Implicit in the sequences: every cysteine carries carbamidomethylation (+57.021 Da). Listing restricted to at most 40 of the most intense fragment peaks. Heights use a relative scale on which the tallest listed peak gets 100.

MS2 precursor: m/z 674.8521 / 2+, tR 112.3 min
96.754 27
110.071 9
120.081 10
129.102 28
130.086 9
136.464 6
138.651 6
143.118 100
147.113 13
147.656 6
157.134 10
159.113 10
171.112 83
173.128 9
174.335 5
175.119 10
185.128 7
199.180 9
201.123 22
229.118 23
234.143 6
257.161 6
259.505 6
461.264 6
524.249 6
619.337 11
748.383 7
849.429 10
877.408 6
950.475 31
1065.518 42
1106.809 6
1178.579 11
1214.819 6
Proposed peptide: AVIDTTETGNLSK
Confidence: 0.99
Modified residues: none
Elemental formula: C56H97N15O23
Theoretical neutral mass: 1347.6882 Da
Matched intensity: 74%
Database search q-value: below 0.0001
Peak identities: 147.11 [y1], 234.14 [y2], 461.26 [y4], 619.34 [y6], 748.38 [y7], 849.43 [y8], 950.48 [y9], 1065.52 [y10], 1178.58 [y11], 171.11 [b2], 129.10 [y1-H2O], 130.09 [y1-NH3], 524.25 [y10-H2O++], 143.12 [a2], 173.13 [int(LS-CO)], 201.12 [int(LS)], 229.12 [int(ID)]

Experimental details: The sample comes from Trichoplax sp. H2. Conditions of this sample: material: whole animals. Proteins were cut into peptides with trypsin. The measurements used Q Exactive as the mass spectrometer and HCD for fragmentation.